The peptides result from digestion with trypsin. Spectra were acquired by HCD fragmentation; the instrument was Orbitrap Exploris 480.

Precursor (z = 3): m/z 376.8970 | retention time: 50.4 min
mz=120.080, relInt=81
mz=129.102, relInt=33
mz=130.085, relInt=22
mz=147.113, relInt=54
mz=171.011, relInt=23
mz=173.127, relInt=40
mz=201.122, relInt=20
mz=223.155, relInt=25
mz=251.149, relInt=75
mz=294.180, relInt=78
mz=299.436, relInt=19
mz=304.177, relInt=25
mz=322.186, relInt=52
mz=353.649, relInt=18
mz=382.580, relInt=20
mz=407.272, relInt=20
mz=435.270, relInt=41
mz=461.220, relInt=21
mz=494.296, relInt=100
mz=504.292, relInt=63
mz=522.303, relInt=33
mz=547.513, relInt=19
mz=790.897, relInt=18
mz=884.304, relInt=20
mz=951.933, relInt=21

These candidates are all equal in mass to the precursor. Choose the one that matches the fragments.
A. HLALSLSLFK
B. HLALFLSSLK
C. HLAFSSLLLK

Answer A: HLALSLSLFK. In terms of matched b and y ions, the counts are 7 for A, 4 for B and 3 for C.

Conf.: 99%
Fragment matches: {"120.080": "imm(F)", "129.102": "y1-H2O", "130.085": "y1-NH3", "147.113": "y1", "173.127": "int LS-CO", "201.122": "int LS", "223.155": "a2", "251.149": "b2", "294.180": "y2", "304.177": "b3-H2O", "322.186": "b3", "435.270": "b4", "494.296": "y4", "504.292": "b5-H2O", "522.303": "b5"}